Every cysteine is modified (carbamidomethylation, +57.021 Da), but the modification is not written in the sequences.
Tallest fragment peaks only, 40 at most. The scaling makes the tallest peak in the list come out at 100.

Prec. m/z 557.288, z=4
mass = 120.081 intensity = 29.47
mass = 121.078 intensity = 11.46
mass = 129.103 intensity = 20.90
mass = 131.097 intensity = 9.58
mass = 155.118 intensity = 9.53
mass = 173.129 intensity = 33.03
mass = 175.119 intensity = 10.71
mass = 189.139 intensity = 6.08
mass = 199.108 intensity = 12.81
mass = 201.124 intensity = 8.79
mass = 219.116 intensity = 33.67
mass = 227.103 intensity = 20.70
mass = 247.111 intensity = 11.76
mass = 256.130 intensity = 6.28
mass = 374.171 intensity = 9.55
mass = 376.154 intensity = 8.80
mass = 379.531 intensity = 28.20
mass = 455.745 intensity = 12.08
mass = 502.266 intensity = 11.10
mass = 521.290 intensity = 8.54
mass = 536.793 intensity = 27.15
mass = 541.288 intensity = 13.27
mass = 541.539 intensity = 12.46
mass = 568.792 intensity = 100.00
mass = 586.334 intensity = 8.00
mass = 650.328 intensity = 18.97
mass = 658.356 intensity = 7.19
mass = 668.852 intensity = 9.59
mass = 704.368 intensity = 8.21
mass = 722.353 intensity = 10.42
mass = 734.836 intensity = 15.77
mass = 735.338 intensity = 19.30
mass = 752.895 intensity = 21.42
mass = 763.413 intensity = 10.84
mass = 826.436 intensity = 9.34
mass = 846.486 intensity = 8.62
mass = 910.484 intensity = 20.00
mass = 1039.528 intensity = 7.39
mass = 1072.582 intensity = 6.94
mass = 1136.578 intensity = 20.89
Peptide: M[Oxidation]VEAKFPASLPEFLEM[Oxidation]AKR (0.99)
Monoisotopic mass: 2225.1224 Da | Intensity explained: 86% | Neutral mass: 2225.123 Da
Interpreted peaks:
immonium F	120.081
int. SL-CO	173.129
y1	175.119
int. PE-CO	199.108
int. SL	201.124
a2	219.116
int. PE	227.103
b2	247.111
int. PAS	256.130
int. PEF	374.171
b3	376.154
y9(3+)	379.531
y7(2+)	455.745
y13(3+)	502.266
y4	521.290
y9-CH4SO(2+)	536.793
prec-CH4SO(4+)	541.288
prec-CH4SO(4+) isotope	541.539
y9(2+)	568.792
y5-CH4SO	586.334
y5	650.328
b6-CH4SO	658.356
y11(2+)	668.852
y12(2+)	704.368
b6	722.353
y13(2+)	752.895
y6	763.413
y14(2+)	826.436
y7-CH4SO	846.486
y7	910.484
y8	1039.528
y9-CH4SO	1072.582
y9	1136.578

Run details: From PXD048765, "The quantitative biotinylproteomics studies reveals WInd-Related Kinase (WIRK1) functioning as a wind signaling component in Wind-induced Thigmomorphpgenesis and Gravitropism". The sample material stems from Arabidopsis thaliana. Sample details: material: aerial parts; treatment: wind 4 m/s for 5 min; genotype: MKK2-TurboID transgenic. Measured on Orbitrap Fusion Lumos.